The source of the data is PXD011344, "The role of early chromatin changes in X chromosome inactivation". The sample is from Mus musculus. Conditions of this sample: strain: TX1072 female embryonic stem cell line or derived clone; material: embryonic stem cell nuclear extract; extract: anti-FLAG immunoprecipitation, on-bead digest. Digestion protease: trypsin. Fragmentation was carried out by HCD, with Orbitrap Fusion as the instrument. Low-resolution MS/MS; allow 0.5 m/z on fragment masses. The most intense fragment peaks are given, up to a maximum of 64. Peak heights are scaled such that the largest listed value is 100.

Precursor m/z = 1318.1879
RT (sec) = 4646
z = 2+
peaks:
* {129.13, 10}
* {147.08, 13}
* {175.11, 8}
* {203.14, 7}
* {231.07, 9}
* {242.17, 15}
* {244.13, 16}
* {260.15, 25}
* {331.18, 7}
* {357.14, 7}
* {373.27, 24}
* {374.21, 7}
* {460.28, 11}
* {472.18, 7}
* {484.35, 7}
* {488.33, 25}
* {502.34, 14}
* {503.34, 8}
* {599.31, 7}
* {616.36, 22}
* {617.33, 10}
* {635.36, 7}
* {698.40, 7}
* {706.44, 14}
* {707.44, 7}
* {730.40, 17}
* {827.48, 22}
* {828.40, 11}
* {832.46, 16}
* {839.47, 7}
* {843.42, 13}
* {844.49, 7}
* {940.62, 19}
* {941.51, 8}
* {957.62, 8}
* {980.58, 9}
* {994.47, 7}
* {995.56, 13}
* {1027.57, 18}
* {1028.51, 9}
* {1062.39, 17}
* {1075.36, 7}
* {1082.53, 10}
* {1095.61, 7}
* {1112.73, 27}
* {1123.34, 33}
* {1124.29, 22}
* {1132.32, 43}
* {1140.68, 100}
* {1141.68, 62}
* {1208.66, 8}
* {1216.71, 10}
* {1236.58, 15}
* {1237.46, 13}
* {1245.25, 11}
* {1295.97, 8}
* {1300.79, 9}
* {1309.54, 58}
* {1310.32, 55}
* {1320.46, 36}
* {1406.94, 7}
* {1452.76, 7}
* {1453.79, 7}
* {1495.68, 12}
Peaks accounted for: [(147.08, "y1 +K"), (260.15, "y2 +L"), (373.27, "y3 +I"), (502.34, "y4 +E"), (616.36, "y5 +N"), (832.46, "y7 +SE"), (995.56, "y8 +Y"), (1082.53, "y9 +S"), (1495.68, "y13"), (488.33, "b4"), (698.40, "b6 +PL"), (827.48, "b7 +E"), (940.62, "b8 +L"), (1027.57, "b9 +S"), (1140.68, "b10 +L"), (1452.76, "b13 +PSQ"), (1132.32, "b20^2+"), (1245.25, "b22^2+ +IL"), (129.13, "y1-H2O"), (242.17, "y2-H2O"), (484.35, "y4-H2O"), (599.31, "y5-NH3"), (839.47, "y15-H2O^2+"), (460.28, "a4"), (1112.73, "a10"), (1309.54, "parent-H2O^2+"), (374.21, "y3 isotope"), (617.33, "y5 isotope"), (828.40, "b7 isotope"), (941.51, "b8 isotope"), (1028.51, "b9 isotope"), (1141.68, "b10 isotope"), (1453.79, "b13 isotope")]
Assignment: SMLRPLELSLPSQTSYSENEILK [high, 99%]
Elemental formula: C115H191N29O39S
Precursor error: +1.4 ppm
Share of listed intensity explained: 62%
Cleavages seen: 15 of 22
Source protein: Uveal autoantigen with coiled-coil domains and ankyrin repeats (Uaca, Q8CGB3)
Location: 426-448
Residues the ladder does not order: S1-R4, P5-L6, P11-Q13, S17-E18